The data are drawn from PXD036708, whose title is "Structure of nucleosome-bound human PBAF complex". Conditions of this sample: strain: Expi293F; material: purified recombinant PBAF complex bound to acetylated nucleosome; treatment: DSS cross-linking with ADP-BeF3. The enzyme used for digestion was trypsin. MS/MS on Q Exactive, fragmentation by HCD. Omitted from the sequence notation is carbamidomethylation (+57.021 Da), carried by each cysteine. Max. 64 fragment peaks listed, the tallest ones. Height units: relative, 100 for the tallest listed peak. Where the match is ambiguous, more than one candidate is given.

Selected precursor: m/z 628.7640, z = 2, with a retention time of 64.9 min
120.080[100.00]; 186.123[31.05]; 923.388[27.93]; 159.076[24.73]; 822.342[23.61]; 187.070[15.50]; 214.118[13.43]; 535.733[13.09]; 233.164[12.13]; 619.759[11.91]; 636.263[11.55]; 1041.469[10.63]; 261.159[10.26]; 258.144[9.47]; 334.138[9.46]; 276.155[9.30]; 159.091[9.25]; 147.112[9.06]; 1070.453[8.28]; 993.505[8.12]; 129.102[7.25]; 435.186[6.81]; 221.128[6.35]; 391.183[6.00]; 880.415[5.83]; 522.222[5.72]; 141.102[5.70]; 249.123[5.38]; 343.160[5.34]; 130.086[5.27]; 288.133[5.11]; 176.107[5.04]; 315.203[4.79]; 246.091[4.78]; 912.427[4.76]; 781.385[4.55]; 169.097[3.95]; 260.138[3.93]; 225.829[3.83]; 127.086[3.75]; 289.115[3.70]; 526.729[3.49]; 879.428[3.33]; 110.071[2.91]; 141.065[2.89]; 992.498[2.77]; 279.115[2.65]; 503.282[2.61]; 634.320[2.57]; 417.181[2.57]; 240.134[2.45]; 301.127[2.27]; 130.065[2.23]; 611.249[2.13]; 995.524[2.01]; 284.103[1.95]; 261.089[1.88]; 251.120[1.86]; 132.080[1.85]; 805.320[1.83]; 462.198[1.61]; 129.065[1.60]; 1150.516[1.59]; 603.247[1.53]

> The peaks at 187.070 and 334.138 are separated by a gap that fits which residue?
Gap of 147.068 observed, consistent with residue mass 147.068 for phenylalanine (F).

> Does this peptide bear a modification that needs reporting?
Yes, it carries deamidation on N8.

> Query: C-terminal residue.
K = lysine.

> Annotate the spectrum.
120.080 imm. F, 129.102 y1-H2O, 130.086 y1-NH3, 147.112 y1, 159.076 a2, 159.091 imm. W, 187.070 b2, 221.128 int. FT-CO, 246.091 int. NM, 249.123 int. FT, 258.144 y2-H2O, 260.138 int. TW-CO, 276.155 y2, 288.133 int. TW, 301.127 int. WN, 334.138 b3, 391.183 y3, 435.186 b4, 462.198 y7^2, 522.222 y4, 526.729 y8-H2O^2, 535.733 y8^2, 619.759 parent-H2O^2, 636.263 y5, 805.320 y6-NH3, 822.342 y6, 923.388 y7, 1070.453 y8

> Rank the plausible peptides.
DAFTWNMN(deam)EK (99%)

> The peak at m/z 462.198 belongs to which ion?
You are looking at y7^2 at m/z 462.198, which corresponds to the last 7 residues (TWNMNEK), charge 2+.

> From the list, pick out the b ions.
b2, b3 and b4.

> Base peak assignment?
The identity of the m/z 120.080 peak is imm. F: the immonium ion of phenylalanine.